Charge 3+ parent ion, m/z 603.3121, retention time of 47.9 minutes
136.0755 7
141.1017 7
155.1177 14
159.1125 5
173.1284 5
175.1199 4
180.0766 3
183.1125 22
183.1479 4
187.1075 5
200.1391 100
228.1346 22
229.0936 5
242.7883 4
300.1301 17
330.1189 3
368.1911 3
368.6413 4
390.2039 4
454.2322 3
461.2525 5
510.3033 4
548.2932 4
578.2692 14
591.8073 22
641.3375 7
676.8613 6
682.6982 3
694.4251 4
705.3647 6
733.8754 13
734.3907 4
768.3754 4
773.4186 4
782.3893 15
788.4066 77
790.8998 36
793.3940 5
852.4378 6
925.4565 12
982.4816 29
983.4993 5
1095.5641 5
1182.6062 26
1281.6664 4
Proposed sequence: NINGGAVSLGHPIGMSGAR - 99%
PTMs: none | Explained intensity: 79% | Cleavages seen: 13 of 18 | Protein match: Acetyl-CoA acetyltransferase, mitochondrial (ACAT1, P24752) | Organism: Homo sapiens | Observed mass: 1806.914 Da | Residues the ladder does not order: N1-I2, P12-I13, G14-M15, S16-A18
Labelled peaks:
175.1199 y1
390.2039 y4
578.2692 y6
788.4066 y8
925.4565 y9
982.4816 y10
1095.5641 y11
548.2932 y11++
1182.6062 y12
591.8073 y12++
1281.6664 y13
641.3375 y13++
676.8613 y14++
705.3647 y15++
733.8754 y16++
790.8998 y17++
228.1346 b2
454.2322 y9-H2O++
782.3893 y17-NH3++
200.1391 a2
159.1125 internal VS-CO
187.1075 internal VS
229.0936 internal NGG
300.1301 internal NGGA

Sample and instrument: The origin of the sample is Homo sapiens. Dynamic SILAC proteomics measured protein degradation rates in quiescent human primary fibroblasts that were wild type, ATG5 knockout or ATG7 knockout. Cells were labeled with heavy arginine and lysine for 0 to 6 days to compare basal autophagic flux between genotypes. The sample: strain: HCA2-hTert; material: primary fibroblasts; genotype: wild type; treatment: heavy SILAC labeling (13C6 Arg, 13C6 Lys); time: 4 days of labeling; medium: SILAC MEM with 15% dialyzed FBS; setting: confluent quiescent culture; fraction: 7. Fragmentation method: HCD.